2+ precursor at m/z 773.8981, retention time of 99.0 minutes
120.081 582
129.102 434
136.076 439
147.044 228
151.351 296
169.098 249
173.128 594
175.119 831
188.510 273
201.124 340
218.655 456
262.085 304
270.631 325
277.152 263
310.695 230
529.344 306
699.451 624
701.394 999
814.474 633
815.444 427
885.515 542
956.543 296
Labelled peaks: y(1) 175.119; y(5) 529.344; y(7) 699.451; y(8) 814.474; y(9) 885.515; y(10) 956.543; b(2) 201.124; a(2) 173.128; int. NM(+15.99) 262.085
Possible identities:
1. TVNM(+15.99)EAAN(+0.98)GLAAVLR, probability 0.99
Theoretical neutral mass: 1545.7821 Da
Precursor error: -0.3 ppm
Explained intensity: 46%
Bond coverage: 7 of 14
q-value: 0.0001
Protein match: Cysteine--tRNA ligase (cysS, B4F1M6)
Protein positions: 371-385
Protein's organism: Proteus mirabilis
Neutral mass: 1545.782 Da
Order not shown by the fragments: T1-V2, N3-E5, G9-L10, A11-L14

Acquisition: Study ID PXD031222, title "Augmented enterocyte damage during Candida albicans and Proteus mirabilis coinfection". Species in the dataset: Candida albicans and Proteus mirabilis HI4320. The study asks why coinfection of enterocytes with Candida albicans and Proteus mirabilis causes more host cell damage than either microbe alone. For proteomics, P. mirabilis was grown in plain cell culture medium (KBM) or in Candida-conditioned KBM (CCM) for 5 h. Bacterial pellets (proteome) and supernatants (secretome) were analysed to compare hemolysin HpmA abundance. The sample: strain: HI4320; medium: KBM cell culture medium; treatment: none (unconditioned medium); time: 5 h. Proteolysis: trypsin. Instrument for these spectra: Q Exactive HF.